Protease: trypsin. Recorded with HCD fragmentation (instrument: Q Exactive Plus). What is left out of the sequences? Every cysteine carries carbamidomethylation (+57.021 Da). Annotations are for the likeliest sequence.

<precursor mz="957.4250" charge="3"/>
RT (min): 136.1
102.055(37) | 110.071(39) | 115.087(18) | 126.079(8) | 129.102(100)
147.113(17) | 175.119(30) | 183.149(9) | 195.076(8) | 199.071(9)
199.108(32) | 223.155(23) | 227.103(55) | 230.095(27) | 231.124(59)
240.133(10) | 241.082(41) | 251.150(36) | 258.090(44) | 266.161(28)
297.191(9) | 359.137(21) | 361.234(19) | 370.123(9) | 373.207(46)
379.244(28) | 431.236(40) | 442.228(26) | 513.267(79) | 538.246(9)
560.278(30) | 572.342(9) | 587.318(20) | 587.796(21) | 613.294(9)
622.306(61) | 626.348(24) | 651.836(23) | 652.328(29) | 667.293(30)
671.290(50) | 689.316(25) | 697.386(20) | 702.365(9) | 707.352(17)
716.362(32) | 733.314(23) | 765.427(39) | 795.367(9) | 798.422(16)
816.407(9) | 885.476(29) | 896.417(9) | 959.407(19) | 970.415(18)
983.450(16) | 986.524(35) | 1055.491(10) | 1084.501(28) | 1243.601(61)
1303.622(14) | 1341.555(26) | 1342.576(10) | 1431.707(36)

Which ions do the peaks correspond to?
147.11	y1+
373.21	y3+
795.37	y7+
896.42	y8+
983.45	y9+
1084.50	y10+
1341.56	y12+
671.29	y12++
266.16	b2+
379.24	b3+
765.43	b6+
129.10	y1-H2O+
442.23	y4-H3PO4+
513.27	y5-H3PO4+
626.35	y6-H3PO4+
697.39	y7-H3PO4+
885.48	y9-H3PO4+
986.52	y10-H3PO4+
1243.60	y12-H3PO4+
622.31	y12-H3PO4++
361.23	b3-H2O+
587.32	b10-H3PO4++
651.84	b11-H3PO4++
1431.71	b12-H3PO4+
716.36	b12-H3PO4++
199.11	internal EP-CO
223.16	internal HI-CO
227.10	internal EP
230.10	internal PC-CO
251.15	internal HI
258.09	internal PC
359.14	internal PCT
102.06	immonium E
110.07	immonium H

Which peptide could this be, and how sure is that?
KHIKEEPLS[+79.9663]EEEPCTSTAIAS[+79.9663]PEK - confident